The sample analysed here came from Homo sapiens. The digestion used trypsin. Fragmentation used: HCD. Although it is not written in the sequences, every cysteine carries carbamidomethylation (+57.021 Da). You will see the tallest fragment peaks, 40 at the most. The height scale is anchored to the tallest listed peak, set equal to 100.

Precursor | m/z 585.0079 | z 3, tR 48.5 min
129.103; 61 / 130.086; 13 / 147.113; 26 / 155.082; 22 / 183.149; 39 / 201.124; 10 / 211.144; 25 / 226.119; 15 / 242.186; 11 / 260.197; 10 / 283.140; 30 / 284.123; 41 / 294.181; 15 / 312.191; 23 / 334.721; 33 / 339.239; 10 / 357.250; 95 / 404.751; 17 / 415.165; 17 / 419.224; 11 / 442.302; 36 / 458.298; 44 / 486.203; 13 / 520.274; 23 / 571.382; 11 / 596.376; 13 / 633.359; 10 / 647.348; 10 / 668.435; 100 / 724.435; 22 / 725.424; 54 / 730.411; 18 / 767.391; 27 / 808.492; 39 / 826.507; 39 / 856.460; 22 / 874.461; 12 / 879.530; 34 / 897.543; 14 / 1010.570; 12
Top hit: KISLPGQMAGTPITPLK at M+1
Confidence in the match: probable, 90%
Elemental formula: C79H138N20O22S | Theoretical neutral mass: 1751.0015 Da | Intensity explained: 68% | Backbone bonds with an ion: 12 of 16 | Protein match: Golgi reassembly-stacking protein 2 (GORASP2, Q9H8Y8) | Taxon: Homo sapiens
Peak annotations: y1 at 147.113, y2 at 260.197, y3 at 357.250, y4 at 458.298, y5 at 571.382, y6 at 668.435, y6^2+ at 334.721, y8 at 826.507, y9 at 897.543, b2 at 242.186, b4 at 442.302, b6 at 596.376, b7 at 724.435, y1-H2O at 129.103, y1-NH3 at 130.086, y3-H2O at 339.239, y8-H2O at 808.492, y8-H2O^2+ at 404.751, y9-H2O at 879.530, y10-H2O at 1010.570, y13-NH3^2+ at 647.348, b3-NH3 at 312.191, PG internal at 155.082, IS internal at 201.124, PGQ internal at 283.140
Probable co-eluting peptide: LPQVAEEISGPLTSANK (3+), giving b2 at 211.144, y4 at 419.224, y5 at 520.274, y6 at 633.359, y7 at 730.411, b7 at 767.391, y9 at 874.461